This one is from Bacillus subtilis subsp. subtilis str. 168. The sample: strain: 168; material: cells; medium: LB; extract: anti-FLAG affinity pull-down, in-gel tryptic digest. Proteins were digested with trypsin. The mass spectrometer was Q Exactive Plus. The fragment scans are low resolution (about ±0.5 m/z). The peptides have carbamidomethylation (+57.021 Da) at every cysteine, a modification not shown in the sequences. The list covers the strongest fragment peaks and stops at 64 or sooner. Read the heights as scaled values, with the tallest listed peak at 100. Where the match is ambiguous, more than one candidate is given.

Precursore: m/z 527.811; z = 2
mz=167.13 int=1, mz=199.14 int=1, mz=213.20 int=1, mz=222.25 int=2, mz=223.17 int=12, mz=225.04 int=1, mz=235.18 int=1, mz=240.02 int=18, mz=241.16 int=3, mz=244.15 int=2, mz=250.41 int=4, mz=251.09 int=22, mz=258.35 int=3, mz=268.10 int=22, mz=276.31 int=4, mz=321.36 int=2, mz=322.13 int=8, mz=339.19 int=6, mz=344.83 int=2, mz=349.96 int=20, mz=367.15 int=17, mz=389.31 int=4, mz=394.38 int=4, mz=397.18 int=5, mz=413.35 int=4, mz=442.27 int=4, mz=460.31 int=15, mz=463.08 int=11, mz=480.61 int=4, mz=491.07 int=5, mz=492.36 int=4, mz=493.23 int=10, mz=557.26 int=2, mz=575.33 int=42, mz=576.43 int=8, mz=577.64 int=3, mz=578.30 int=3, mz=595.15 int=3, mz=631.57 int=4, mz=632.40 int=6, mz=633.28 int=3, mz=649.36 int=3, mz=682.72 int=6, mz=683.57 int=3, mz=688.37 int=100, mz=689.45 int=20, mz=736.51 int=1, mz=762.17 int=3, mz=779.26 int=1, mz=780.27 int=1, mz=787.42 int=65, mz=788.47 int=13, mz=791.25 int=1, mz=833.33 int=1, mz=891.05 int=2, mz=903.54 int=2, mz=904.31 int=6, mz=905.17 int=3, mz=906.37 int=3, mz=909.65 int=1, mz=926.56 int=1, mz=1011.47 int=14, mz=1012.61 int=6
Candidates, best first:
#1 [+26.0157]-QLVLDAIEK, 0.45
#2 something unlisted, 0.55
Measured neutral mass: 1053.607 Da
Annotated peaks: 389.31 [y3], 460.31 [y4], 575.33 [y5], 688.37 [y6], 344.83 [y6++], 787.42 [y7], 394.38 [y7++], 268.10 [b2], 367.15 [b3], 442.27 [y4-H2O], 557.26 [y5-H2O], 251.09 [b2-NH3], 578.30 [b5-NH3], 649.36 [b6-NH3], 240.02 [a2], 339.19 [a3], 576.43 [y5 isotope], 689.45 [y6 isotope], 788.47 [y7 isotope]